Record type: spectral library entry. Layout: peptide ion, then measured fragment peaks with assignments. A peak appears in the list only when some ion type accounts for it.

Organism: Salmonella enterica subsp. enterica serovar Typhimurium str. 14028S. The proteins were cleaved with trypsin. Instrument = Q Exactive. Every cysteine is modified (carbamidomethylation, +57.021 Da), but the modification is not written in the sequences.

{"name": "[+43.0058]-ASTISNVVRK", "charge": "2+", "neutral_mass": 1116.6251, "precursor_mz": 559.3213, "peak_list": {"86.097": [16, "Imm-L/I"], "87.056": [6, "a1"], "115.051": [15, "b1"], "129.103": [5, "y1-H2O"], "202.081": [5, "b2"], "285.120": [31, "b3-H2O"], "303.129": [9, "b3"], "398.203": [12, "b4-H2O"], "402.279": [7, "y3"], "458.784": [10, "y8^2"], "501.356": [10, "y4"], "502.297": [17, "y9^2"], "615.396": [12, "y5"], "685.389": [7, "y6-NH3"], "702.424": [100, "y6"], "815.507": [33, "y7"], "916.563": [15, "y8"], "1003.595": [11, "y9"], "1117.630": [94, "parent"]}}
ID confidence: 85%